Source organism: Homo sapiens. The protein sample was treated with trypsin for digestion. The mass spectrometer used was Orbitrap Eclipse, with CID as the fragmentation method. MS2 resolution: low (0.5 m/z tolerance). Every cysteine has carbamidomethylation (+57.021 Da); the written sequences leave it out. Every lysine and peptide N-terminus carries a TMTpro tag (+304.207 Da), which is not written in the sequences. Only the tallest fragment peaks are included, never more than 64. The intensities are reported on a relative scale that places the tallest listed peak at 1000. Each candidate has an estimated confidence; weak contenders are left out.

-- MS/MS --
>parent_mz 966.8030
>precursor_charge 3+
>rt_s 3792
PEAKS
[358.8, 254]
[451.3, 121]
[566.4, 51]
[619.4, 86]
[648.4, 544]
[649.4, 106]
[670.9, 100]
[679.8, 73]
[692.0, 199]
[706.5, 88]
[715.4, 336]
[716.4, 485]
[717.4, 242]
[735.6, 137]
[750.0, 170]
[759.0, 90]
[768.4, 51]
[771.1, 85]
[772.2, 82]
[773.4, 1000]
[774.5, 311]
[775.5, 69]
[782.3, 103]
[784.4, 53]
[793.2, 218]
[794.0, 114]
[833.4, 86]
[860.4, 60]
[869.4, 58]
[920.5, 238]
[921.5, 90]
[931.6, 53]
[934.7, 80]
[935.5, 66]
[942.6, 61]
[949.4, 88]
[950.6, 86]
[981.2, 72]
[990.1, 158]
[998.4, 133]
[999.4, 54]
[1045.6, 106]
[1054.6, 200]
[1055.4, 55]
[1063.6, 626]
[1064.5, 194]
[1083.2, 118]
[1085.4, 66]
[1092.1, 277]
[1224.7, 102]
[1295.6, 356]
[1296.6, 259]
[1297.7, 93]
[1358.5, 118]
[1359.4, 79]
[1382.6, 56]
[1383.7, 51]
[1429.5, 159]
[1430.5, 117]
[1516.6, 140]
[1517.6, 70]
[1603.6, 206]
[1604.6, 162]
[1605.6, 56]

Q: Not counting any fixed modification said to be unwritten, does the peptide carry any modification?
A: No modifications to list.

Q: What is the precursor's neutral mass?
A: That works out to 2897.387 Da: (m/z − 1.00728) × 3.

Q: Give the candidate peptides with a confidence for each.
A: {"FNSESESGSEASSPDYFGPPAK": 0.99}

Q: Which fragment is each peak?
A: 773.4 = y5, 1063.6 = b17²⁺, 648.4 = y9²⁺, 716.4 = y4, 1295.6 = y9, 715.4 = b11²⁺, 774.5 = y5 M+1, 1092.1 = b18²⁺, 1296.6 = y9 M+1, 358.8 = y4²⁺, 717.4 = y4 M+1, 920.5 = y6, 793.2 = b13-H2O²⁺, 1603.6 = b13, 1054.6 = b17-H2O²⁺, 692.0 = y10²⁺, 750.0 = b12-H2O²⁺, 1604.6 = b13 M+1, 1429.5 = b11, 990.1 = b16²⁺, 1516.6 = b12, 735.6 = y11²⁺, 998.4 = b6, 451.3 = y1, 1083.2 = b18-H2O²⁺, 1358.5 = b10, 1430.5 = b11 M+1, 782.3 = b4, 1224.7 = b21²⁺, 759.0 = b12²⁺, 921.5 = y6 M+1, 619.4 = y3, 771.1 = y12²⁺, 1359.4 = b10 M+1, 679.8 = b10²⁺, 1517.6 = b12 M+1, 1085.4 = b7, 869.4 = b5, 1382.6 = y10, 999.4 = b6 M+1, 1383.7 = y10 M+1, 566.4 = b2

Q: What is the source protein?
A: HIRA-interacting protein 3 (HIRIP3, Q9BW71), residues 96 to 117.

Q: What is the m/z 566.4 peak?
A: m/z 566.4 = b2; the first 2 residues (FN), charge 1+.

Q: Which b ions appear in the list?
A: b2, b4, b5, b6, b7, b10, b11, b12, b13, b16, b17, b18 and b21.

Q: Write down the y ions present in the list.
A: y1, y3, y4, y5, y6, y9, y10, y11 and y12.